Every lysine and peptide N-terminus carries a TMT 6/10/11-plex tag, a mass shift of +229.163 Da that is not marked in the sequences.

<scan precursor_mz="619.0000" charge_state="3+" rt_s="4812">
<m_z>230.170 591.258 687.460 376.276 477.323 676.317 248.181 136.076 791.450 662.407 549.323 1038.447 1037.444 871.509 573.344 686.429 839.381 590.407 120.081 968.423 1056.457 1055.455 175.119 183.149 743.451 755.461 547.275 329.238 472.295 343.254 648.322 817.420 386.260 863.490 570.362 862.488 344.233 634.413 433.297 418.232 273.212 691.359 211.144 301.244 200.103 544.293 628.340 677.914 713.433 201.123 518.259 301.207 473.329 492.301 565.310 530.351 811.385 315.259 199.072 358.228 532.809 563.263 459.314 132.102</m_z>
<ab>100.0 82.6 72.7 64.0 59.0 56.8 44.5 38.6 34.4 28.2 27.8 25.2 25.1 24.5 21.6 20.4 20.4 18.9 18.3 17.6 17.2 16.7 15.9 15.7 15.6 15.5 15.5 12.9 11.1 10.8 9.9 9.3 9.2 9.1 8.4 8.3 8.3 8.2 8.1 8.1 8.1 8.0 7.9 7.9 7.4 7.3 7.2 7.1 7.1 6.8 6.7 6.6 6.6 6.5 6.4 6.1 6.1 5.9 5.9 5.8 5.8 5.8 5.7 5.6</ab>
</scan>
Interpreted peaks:
376.276,y1 +K
477.323,y2 +T
590.407,y3 +L
687.460,y4 +P
344.233,y4++
418.232,b2 +GM
547.275,b3 +E
676.317,b4 +E
839.381,b5 +Y
968.423,b6 +E
1055.455,b7 +S
459.314,y2-H2O
1037.444,b7-H2O
648.322,a4
811.385,a5
136.076,imm. Y
230.170,cleaved tag
1038.447,b7-H2O iso1
1056.457,b7 iso1
Sequence: GMEEYESLPLTK (99%)
Molecular formula: C77[13C]8H137N15[15N]2O26S
Monoisotopic mass: 1853.9850 Da
Precursor mass error: -3.7 ppm
Bond coverage: 10 of 11
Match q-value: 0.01
Order not fixed by the main ion series: G1-M2

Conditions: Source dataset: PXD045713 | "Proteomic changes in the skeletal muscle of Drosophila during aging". The sample was obtained from Drosophila melanogaster. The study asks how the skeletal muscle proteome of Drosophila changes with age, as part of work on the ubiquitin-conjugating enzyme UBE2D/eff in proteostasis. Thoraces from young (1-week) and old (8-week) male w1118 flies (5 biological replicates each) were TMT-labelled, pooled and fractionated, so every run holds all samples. Sample details: run type: fraction series; strain: w1118; material: thorax (skeletal muscle), male; mixed conditions: age 1 week and 8 weeks; fraction: 12. Protease for the digest: trypsin. Precursors were fragmented using HCD; instrument: Orbitrap Fusion.